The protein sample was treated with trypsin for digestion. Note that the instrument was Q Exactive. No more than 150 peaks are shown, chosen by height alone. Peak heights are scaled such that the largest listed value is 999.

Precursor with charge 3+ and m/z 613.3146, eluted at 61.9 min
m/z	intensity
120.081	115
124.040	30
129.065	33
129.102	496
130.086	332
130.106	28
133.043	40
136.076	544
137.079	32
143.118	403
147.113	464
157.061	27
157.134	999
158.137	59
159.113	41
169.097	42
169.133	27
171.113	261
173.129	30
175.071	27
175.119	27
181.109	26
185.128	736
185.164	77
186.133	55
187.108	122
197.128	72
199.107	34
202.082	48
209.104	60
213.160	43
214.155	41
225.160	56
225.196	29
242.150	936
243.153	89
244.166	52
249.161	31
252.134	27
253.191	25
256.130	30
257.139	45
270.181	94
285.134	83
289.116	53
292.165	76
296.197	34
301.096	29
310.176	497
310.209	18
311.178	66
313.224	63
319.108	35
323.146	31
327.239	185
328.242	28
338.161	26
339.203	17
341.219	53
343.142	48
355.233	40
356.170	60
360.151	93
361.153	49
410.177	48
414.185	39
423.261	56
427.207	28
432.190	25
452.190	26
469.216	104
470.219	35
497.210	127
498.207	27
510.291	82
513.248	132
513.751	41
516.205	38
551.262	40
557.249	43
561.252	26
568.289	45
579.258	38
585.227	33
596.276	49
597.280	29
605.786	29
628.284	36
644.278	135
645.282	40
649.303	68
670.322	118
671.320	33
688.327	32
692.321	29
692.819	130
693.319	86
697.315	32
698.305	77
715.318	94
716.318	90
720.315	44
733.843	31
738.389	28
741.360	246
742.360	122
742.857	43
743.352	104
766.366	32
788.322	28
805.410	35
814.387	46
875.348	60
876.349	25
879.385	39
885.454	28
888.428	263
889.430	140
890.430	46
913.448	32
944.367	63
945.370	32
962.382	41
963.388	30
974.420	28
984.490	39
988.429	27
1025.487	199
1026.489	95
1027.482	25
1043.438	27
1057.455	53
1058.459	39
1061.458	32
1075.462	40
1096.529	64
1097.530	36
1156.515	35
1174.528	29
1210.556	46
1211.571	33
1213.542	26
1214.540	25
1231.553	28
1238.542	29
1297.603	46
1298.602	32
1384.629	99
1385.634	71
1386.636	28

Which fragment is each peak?
y1 +K	147.113
y2 +Y	310.176
y3 +L	423.261
y4 +S	510.291
y5 +C[+57.0215]	670.322
y6 +A	741.360
y7 +F	888.428
y8 +H	1025.487
y8^2+	513.248
y9 +A	1096.529
y10^2+ +N	605.786
y11 +S	1297.603
y11^2+	649.303
y12 +S	1384.629
y12^2+	692.819
b2 +LA	185.128
b3 +G	242.150
b4 +L	355.233
y1-18	129.102
y1-17	130.086
y2-18	292.165
y13-17^2+	733.843
a2	157.134
a3	214.155
a4	327.239
internal-AG	129.065
internal-GL-28	143.118
internal-SS-18	157.061
internal-VS-28	159.113
internal-VS-18	169.097
internal-GL	171.113
internal-SS	175.071
internal-AH-28	181.109
internal-LV-28	185.164
internal-VS	187.108
internal-SN	202.082
internal-AH	209.104
internal-LV	213.160
internal-HF-28	257.139
internal-GLV	270.181
internal-HF	285.134
internal-SSN	289.116
internal-AC[+57.0215]S-18	301.096
internal-AC[+57.0215]S	319.108
internal-NAH	323.146
internal-AGLV	341.219
internal-C[+57.0215]SL-18	343.142
internal-AHF	356.170
internal-SSNA	360.151
internal-C[+57.0215]SL	361.153
internal-SNAH	410.177
internal-AHFA	427.207
internal-AC[+57.0215]SL	432.190
internal-HFAC[+57.0215]	516.205
immonium F	120.081
immonium C(cam)	133.043
immonium Y	136.076
y1-18 isotope	130.106
immonium Y isotope	137.079
a2 isotope	158.137
b2 isotope	186.133
b3 isotope	243.153
y2 isotope	311.178
a4 isotope	328.242
y8^2+ isotope	513.751
y5 isotope	671.320
y12^2+ isotope	693.319
y6 isotope	742.360
y7 isotope	889.430
y7 2nd isotope	890.430
y8 isotope	1026.489
y9 isotope	1097.530
y11 isotope	1298.602
y12 isotope	1385.634
y12 2nd isotope	1386.636

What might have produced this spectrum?
* LAGLVSSNAHFAC[+57.0215]SLYK - confident, 99%

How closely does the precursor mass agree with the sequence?
The theoretical value, m/z 613.3137, yields a relative error of +1.5 ppm.

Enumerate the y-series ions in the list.
y1, y2, y3, y4, y5, y6, y7, y8, y9, y10, y11 and y12.

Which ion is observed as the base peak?
The peak at m/z 157.134 is assigned to a2, which represents the first 2 residues (LA), charge 1+, minus CO.

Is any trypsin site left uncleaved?
No.